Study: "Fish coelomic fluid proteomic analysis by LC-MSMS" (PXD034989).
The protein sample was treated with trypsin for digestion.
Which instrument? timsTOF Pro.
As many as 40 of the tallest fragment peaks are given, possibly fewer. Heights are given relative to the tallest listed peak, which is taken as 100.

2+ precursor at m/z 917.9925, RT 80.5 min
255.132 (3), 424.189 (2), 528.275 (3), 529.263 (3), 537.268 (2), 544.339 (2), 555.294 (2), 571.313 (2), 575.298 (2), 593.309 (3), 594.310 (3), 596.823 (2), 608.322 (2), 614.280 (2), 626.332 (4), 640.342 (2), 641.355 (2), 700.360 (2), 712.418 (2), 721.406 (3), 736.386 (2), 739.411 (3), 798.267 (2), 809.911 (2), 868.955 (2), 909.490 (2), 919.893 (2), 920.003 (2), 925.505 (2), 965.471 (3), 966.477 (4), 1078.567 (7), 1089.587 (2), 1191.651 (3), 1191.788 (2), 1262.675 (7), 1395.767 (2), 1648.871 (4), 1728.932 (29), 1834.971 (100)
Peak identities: y5 593.309, y6 721.406, y8 965.471, y9 1078.567, y10 1191.651, y11 1262.675, y14 1648.871, b5-H2O 555.294, b6-H2O 626.332, b7-H2O 739.411, precursor 1834.971
Interpretation: VSISWALLEDKPMFAK 90%
Calculated mass: 1833.9699 Da
Cleavages seen: 7 of 15
Observed mass: 1833.970 Da
Residues whose order the peaks leave open: V1-S2, I3-W5, E9-D10, P12-K16